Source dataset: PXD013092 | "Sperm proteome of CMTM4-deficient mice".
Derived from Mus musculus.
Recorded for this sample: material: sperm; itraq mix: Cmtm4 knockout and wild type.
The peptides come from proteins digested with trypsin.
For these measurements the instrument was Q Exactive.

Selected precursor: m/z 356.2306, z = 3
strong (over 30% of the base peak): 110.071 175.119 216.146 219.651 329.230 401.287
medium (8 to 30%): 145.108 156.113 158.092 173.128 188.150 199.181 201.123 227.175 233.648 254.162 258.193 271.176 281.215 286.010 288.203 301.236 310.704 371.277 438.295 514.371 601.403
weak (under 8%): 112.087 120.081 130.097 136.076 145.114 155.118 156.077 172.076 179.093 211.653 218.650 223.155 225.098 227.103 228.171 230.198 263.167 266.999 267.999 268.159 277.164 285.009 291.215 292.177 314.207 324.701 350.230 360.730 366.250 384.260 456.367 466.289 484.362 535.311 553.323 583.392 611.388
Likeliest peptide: (itraq4)-ALHSLLLR [90%]
Modified residues: an iTRAQ 4-plex tag on the N-terminus | Error: -7.6 ppm | Protein: Platelet-activating factor acetylhydrolase IB subunit alpha1 (Pafah1b3, Q61205) | Observed mass: 1065.670 Da | Order taken from the database: none
Labelled peaks:
immonium H: 110.071
immonium R-17: 112.087
whole tag: 145.108
y1-17: 158.092
internal-SL-28: 173.128
y1: 175.119
a1: 188.150
internal-LL-28: 199.181
internal-SL: 201.123
b1: 216.146
internal-HS: 225.098
internal-LL: 227.175
b3^2: 233.648
b4-18^2: 268.159
y2-17: 271.176
b4^2: 277.164
y2: 288.203
a2: 301.236
internal-SLL: 314.207
b5-18^2: 324.701
b2: 329.230
precursor-18^3: 350.230
y6-18^2: 360.730
y3-17: 384.260
y3: 401.287
a3: 438.295
b3: 466.289
y4: 514.371
b4-18: 535.311
b4: 553.323
y5-18: 583.392
y5: 601.403